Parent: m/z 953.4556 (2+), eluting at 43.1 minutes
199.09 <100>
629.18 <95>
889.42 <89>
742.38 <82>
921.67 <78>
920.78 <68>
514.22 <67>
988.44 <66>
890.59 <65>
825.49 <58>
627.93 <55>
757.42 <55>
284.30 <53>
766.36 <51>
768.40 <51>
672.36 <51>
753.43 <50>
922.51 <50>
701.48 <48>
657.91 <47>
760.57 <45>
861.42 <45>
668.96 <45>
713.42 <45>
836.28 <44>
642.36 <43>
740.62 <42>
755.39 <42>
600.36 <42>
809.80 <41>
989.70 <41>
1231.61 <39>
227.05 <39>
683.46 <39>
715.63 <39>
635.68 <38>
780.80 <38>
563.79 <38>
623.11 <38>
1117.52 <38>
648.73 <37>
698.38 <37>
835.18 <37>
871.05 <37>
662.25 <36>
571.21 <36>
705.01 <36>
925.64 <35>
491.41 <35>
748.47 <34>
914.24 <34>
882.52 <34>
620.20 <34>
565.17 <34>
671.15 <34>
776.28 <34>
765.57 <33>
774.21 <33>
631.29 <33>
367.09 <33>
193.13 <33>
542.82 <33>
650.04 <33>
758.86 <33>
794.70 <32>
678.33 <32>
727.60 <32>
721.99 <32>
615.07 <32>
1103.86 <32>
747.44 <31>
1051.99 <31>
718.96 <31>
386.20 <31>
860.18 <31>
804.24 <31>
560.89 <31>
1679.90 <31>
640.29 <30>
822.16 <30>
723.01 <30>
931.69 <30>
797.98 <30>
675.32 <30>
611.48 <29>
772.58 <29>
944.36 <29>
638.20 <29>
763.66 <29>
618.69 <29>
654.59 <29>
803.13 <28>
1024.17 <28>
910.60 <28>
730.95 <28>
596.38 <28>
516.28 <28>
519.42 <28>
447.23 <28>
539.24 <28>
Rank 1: IIGYNNNEVFIDM[Oxidation]GYK - 0.99
Mods: oxidation on M13 | Elemental formula: C86H128N20O27S | Calculated monoisotopic mass: 1904.8979 Da | Precursor error: -0.6 ppm | Explained intensity: 23% | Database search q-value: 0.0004 | Taxon: Ruminiclostridium cellulolyticum
Annotation: 199.09: a2; 629.18: y5; 889.42: y7; 742.38: y6; 514.22: y4; 988.44: y8; 890.59: y7 M+1; 284.30: b3; 1231.61: y10; 227.05: b2; 1117.52: y9; 367.09: y3; 1679.90: y14; 675.32: b6; 944.36: p-H2O(2+); 803.13: y13-H2O(2+); 447.23: b4

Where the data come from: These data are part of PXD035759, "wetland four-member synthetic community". The sample: organism: Ruminiclostridium cellulolyticum + Desulfovibrio vulgaris + Methanospirillum hungatei + Methanosaeta concilii; strain: H10 + Hildenborough + JF-1 + GP6; material: cells (quad-culture cell pellet); medium: modified VM medium with 10 g/L cellulose. The protein sample was treated with trypsin for digestion. Note that the data were acquired on LTQ Orbitrap Elite with HCD fragmentation. MS2 resolution: low (0.5 m/z tolerance).